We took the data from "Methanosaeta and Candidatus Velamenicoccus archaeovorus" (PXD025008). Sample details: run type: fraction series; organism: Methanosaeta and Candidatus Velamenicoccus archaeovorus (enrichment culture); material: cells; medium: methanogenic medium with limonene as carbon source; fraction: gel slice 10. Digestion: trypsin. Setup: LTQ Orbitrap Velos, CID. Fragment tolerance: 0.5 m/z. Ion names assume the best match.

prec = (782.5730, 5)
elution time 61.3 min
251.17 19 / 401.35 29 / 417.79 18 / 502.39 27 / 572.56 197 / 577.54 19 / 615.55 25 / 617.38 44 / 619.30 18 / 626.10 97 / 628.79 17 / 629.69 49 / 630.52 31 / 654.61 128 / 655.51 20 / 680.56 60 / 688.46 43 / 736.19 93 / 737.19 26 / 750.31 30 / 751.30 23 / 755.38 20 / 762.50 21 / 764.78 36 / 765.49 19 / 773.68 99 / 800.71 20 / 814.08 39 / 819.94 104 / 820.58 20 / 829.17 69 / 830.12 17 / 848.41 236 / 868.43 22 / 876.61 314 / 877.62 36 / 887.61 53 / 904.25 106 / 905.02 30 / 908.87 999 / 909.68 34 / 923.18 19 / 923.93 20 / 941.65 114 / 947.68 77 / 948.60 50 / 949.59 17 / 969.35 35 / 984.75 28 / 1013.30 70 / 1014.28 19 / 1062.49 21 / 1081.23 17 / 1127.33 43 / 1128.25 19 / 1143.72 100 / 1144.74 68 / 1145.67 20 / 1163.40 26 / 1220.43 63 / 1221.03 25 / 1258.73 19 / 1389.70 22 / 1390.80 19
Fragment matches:
| m/z | ion |
|---|---|
| 626.10 | y11++ |
| 654.61 | y12++ |
| 736.19 | y13++ |
| 819.94 | y15-H2O++ |
| 904.25 | y26+++ |
| 941.65 | y8-H2O |
| 984.75 | b18++ |
| 1127.33 | b21++ |
Candidate: FMELLEEIHGSGRPGEGQGPMGEYGPPPSEDLPSRR
Posterior probability: 90%
Other contenders: none
Modifications: none
Calculated mass: 3907.8258 Da
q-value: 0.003
Order taken from the database: F1-G10, S11-Q18, G19-M21, G22-E23, P26-R36